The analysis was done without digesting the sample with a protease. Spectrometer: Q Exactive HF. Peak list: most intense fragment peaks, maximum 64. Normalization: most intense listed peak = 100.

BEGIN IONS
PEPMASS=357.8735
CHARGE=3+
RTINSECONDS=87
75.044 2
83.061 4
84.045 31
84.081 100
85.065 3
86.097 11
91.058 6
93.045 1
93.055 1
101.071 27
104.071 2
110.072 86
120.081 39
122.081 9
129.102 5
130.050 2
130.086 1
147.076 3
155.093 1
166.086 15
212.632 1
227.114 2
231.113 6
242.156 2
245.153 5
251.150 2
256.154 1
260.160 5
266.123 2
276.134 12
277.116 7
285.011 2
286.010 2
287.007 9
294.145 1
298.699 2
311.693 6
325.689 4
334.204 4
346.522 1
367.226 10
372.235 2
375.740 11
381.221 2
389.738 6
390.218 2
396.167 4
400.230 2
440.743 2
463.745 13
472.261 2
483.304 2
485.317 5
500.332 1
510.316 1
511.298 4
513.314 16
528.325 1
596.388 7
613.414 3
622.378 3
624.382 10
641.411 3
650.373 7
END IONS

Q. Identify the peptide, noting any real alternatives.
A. KSRGVLHQF
Probability: 99%

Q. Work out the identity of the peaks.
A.
y1	166.086
y2	294.145
y8^2	472.261
b3	372.235
b5	528.325
b6	641.411
b7^2	389.738
y2-H2O	276.134
y2-NH3	277.116
y8-NH3^2	463.745
b5-H2O	510.316
b5-NH3	511.298
b5-NH3^2	256.154
b6-NH3	624.382
b7-NH3^2	381.221
a5	500.332
a6	613.414
internal SRGV	400.230
Q-NH3 immonium	84.045
K-NH3 immonium	84.081
L/I immonium	86.097
Q immonium	101.071
H immonium	110.072
F immonium	120.081